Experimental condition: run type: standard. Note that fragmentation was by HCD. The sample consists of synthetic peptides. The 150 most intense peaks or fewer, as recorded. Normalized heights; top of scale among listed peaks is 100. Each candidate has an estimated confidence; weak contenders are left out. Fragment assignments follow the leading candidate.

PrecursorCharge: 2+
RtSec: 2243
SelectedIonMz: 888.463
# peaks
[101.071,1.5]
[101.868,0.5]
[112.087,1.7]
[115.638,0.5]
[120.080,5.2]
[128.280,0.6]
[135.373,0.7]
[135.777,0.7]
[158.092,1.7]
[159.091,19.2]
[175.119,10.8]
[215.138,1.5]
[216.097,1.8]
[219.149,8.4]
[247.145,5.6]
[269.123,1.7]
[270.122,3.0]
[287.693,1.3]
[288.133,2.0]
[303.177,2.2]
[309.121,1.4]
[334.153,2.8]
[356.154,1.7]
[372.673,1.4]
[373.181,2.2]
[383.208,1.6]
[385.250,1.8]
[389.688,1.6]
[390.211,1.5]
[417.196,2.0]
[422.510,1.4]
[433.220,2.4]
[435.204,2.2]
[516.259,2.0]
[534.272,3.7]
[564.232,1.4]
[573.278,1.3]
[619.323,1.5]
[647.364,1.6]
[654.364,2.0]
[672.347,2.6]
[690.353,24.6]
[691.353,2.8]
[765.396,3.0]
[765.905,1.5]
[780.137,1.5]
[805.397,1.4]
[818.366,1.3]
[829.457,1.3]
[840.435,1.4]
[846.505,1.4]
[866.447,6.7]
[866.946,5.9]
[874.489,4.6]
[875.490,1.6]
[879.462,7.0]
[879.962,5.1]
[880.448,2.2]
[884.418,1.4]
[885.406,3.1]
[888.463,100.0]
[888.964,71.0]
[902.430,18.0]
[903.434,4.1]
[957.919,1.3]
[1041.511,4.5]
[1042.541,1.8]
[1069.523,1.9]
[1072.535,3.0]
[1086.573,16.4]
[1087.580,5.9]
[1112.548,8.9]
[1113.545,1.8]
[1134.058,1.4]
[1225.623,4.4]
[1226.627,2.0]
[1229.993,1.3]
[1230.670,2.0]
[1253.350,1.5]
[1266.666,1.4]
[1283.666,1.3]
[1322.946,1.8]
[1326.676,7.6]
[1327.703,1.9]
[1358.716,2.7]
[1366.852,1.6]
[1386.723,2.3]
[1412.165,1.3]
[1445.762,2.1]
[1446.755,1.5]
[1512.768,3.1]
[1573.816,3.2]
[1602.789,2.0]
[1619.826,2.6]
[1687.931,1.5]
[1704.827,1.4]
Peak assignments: 101.071 (immonium Q), 112.087 (immonium R-NH3), 120.080 (immonium F), 158.092 (y1-NH3), 159.091 (immonium W), 175.119 (y1), 215.138 (internal-TL), 216.097 (internal-QS), 219.149 (a2), 247.145 (b2), 270.122 (internal-WT-H2O), 288.133 (internal-WT), 303.177 (y2), 334.153 (internal-FW), 373.181 (y3-NH3), 390.211 (y3), 433.220 (b3), 435.204 (internal-FWT), 516.259 (b4-H2O), 534.272 (b4), 619.323 (y5), 647.364 (b5), 672.347 (y12++), 690.353 (y6), 691.353 (y6 M+1), 765.396 (y13++), 874.489 (b7), 875.490 (b7 M+1), 879.462 (precursor-H2O++), 879.962 (precursor-H2O++ M+1), 884.418 (y8-H2O), 885.406 (y8-NH3), 888.463 (precursor++), 888.964 (precursor++ M+1), 902.430 (y8), 903.434 (y8 M+1), 1041.511 (y9-NH3), 1086.573 (b9), 1087.580 (b9 M+1), 1112.548 (y10-NH3), 1113.545 (y10-NH3 M+1), 1225.623 (y11-NH3), 1226.627 (y11-NH3 M+1), 1326.676 (y12-NH3), 1358.716 (a12), 1386.723 (b12), 1512.768 (y13-NH3)
Call: VFWTLARPDATQSQR (0.99)
Elemental formula: C79H122N24O23 | Calculated monoisotopic mass: 1774.9115 Da | Backbone bonds with an ion: 10 of 14 | Order not shown by the fragments: V1-F2, A6-R7, P8-D9, T11-Q12